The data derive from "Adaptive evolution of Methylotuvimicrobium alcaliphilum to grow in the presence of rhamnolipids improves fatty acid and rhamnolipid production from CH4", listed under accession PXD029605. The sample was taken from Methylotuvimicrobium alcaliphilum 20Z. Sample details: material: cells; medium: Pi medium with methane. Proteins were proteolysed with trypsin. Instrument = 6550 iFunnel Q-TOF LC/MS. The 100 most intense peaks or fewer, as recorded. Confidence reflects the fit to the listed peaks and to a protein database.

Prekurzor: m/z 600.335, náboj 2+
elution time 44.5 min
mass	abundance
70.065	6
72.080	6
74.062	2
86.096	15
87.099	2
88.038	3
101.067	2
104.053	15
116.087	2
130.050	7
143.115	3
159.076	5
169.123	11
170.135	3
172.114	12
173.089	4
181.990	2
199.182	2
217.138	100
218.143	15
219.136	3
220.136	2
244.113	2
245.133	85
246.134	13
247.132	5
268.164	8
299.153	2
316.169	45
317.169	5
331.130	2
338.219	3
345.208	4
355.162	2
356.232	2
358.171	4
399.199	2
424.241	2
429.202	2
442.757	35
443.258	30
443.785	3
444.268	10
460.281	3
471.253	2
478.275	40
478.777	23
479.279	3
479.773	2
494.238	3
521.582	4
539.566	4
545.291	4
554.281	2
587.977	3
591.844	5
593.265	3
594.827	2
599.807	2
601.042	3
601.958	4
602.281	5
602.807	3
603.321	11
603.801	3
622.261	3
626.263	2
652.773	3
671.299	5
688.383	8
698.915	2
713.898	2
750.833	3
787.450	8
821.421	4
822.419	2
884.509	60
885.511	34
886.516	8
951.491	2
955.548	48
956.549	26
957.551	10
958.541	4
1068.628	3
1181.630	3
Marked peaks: 70.065 is imm P | 72.080 is imm V | 86.096 is imm L/I | 87.099 is imm L/I+i | 88.038 is imm D | 104.053 is imm M | 217.138 is a2 | 218.143 is a2+i | 245.133 is b2 | 246.134 is b2+i | 268.164 is internal APV | 316.169 is b3 | 317.169 is b3+i | 442.757 is y8^2 | 443.258 is y8^2+i | 460.281 is y4 | 478.275 is y9^2 | 478.777 is y9^2+i | 479.279 is y9^2+2i | 554.281 is internal PVLDE | 688.383 is y6 | 787.450 is y7 | 884.509 is y8 | 885.511 is y8+i | 886.516 is y8+2i | 955.548 is y9 | 956.549 is y9+i | 957.551 is y9+2i | 1068.628 is y10
Shortlist:
* MIAPVLDEIAK (very strong)
Chemical formula: C54H94N12O16S
Backbone bonds with an ion: 6 of 10
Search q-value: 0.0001
From protein: Thioredoxin (trxA, G4T0L3)
Protein positions: 38-48